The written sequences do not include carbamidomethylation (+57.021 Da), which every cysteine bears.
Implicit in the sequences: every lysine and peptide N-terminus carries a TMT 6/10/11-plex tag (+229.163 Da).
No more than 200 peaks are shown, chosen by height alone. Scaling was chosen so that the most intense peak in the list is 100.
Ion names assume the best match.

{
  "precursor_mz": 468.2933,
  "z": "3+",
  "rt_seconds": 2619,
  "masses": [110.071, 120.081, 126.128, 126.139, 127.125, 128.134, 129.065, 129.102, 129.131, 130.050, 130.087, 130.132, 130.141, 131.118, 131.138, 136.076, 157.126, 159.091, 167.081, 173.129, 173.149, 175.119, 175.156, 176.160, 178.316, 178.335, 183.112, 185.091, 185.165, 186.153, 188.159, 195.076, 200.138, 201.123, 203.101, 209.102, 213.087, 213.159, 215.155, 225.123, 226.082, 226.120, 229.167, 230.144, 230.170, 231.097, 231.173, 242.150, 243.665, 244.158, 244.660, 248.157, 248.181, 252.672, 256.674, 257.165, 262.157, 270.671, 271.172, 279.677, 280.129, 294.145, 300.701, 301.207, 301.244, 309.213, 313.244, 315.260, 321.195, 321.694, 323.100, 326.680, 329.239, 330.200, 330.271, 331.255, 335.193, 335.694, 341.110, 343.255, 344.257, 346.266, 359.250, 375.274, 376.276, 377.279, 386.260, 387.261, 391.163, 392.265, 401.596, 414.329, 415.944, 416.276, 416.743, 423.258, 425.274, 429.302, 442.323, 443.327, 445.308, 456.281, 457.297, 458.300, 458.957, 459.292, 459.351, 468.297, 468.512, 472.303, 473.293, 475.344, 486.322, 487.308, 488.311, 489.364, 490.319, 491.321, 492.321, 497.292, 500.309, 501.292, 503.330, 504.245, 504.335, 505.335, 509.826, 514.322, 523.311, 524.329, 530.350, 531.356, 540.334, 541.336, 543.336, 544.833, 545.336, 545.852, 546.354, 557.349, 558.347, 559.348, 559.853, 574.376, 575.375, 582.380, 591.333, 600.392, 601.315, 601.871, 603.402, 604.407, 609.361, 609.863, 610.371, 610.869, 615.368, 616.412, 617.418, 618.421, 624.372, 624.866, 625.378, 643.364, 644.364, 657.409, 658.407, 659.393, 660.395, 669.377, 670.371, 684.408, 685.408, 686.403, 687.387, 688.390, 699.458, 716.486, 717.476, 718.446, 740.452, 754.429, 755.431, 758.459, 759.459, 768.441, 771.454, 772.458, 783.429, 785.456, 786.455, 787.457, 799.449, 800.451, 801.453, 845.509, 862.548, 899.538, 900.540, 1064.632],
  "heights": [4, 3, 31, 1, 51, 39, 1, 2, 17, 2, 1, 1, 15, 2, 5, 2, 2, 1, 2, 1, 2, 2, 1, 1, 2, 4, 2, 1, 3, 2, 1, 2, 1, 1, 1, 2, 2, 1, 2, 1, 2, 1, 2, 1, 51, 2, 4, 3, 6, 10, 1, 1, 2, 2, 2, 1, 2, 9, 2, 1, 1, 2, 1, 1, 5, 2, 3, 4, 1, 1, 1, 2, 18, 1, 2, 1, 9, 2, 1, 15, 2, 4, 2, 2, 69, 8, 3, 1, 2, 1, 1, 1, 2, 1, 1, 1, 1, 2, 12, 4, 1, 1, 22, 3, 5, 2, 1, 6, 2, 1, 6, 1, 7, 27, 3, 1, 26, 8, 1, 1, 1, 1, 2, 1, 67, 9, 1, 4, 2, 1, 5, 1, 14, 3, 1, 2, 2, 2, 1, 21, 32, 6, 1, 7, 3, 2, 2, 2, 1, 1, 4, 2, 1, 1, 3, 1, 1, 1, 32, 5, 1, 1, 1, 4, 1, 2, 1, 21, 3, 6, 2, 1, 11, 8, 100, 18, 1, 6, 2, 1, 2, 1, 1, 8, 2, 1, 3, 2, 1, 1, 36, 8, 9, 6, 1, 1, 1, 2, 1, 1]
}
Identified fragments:
y1: 376.276
y2: 504.335
y2²⁺: 252.672
y3: 617.418
y3²⁺: 309.213
y4: 716.486
b1: 329.239
b2: 457.297
b3: 558.347
b4: 687.387
b5: 786.455
b6: 899.538
y1-NH3: 359.250
y2-H2O: 486.322
y2-NH3: 487.308
y2-NH3²⁺: 244.158
y3-NH3: 600.392
y3-NH3²⁺: 300.701
y4-NH3: 699.458
b3-H2O: 540.334
b4-H2O: 669.377
b5-H2O: 768.441
a1: 301.244
a2: 429.302
a3: 530.350
a4: 659.393
a5: 758.459
precursor³⁺: 468.297
internal VL-CO: 185.165
internal TE-CO: 203.101
internal TE-H2O: 213.087
internal VL: 213.159
internal TE: 231.097
internal LQ: 242.150
whole tag: 230.170
tag reporter: 126.128
tag reporter: 127.125
tag reporter: 128.134
tag reporter: 129.131
tag reporter: 130.132
tag reporter: 130.141
tag reporter: 131.138
whole tag 13C: 231.173
y2-NH3²⁺ 13C: 244.660
y1 13C: 377.279
b2 13C: 458.300
y2-NH3 13C: 488.311
y2 13C: 505.335
a3 13C: 531.356
b3-H2O 13C: 541.336
b3 13C: 559.348
y3 13C: 618.421
a4 13C: 660.395
b4 13C: 688.390
a5 13C: 759.459
b5 13C: 787.457
b6 13C: 900.540
Rank 1: VQTEVLQK - 99%
Modifications: only the fixed ones
Monoisotopic mass: 1401.8597 Da
Matched intensity: 69%
Backbone bonds with an ion: 7 of 7
Protein: Probable rRNA-processing protein EBP2 (EBNA1BP2, Q99848)
Protein positions: 180-187
Species: Homo sapiens

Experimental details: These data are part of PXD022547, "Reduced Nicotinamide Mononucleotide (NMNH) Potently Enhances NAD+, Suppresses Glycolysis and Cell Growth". The origin of the sample is Homo sapiens. Sample conditions: material: cultured cells. Protein cleavage by trypsin. The measurements used Orbitrap Fusion Lumos as the mass spectrometer and HCD for fragmentation.